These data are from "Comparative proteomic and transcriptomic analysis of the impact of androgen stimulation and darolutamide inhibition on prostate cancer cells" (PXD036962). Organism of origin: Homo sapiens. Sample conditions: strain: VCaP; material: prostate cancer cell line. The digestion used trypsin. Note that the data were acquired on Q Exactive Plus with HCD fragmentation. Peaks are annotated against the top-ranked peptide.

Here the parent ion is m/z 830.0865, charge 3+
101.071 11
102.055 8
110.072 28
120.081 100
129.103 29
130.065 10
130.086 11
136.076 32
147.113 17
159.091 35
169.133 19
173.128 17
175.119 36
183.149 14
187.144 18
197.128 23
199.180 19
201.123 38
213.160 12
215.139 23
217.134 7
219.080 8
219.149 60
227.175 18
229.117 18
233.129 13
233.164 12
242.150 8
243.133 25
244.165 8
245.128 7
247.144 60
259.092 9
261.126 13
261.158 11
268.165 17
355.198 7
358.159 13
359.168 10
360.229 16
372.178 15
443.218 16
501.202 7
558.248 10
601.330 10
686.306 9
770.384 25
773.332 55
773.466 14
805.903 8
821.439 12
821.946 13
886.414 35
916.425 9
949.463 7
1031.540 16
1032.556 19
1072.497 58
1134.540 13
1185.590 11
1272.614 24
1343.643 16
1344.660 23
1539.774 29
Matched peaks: 101.071 = Imm-Q; 102.055 = Imm-E; 110.072 = Imm-H; 120.081 = Imm-F; 159.091 = Imm-W; 169.133 = int PV-28; 173.128 = int SI-28; 175.119 = y1; 197.128 = int PV; 201.123 = int SI; 215.139 = int LE-28; 219.080 = int M(ox)A; 219.149 = a2; 233.164 = int FL-28; 243.133 = int LE; 247.144 = b2; 259.092 = int EE; 261.126 = int LM(ox); 261.158 = int FL; 268.165 = int APV; 355.198 = int PVAS; 360.229 = b3; 372.178 = int LEE; 443.218 = y3; 558.248 = y4; 686.306 = y5; 770.384 = y13^2; 773.332 = y6; 805.903 = y14^2; 886.414 = y7; 949.463 = b8; 1072.497 = y8; 1185.590 = y9; 1272.614 = y10; 1343.643 = y11; 1539.774 = y13
Candidate: VFLEELM(ox)APVASIWLSQDMHR, confident, 99%
Cleavages seen: 14 of 20
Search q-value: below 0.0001
Protein: Exportin-5 (XPO5, Q9HAV4)
Organism: Homo sapiens
Measured neutral mass: 2487.238 Da
Order taken from the database: V1-F2, E4-M7, P9-V10, M19-H20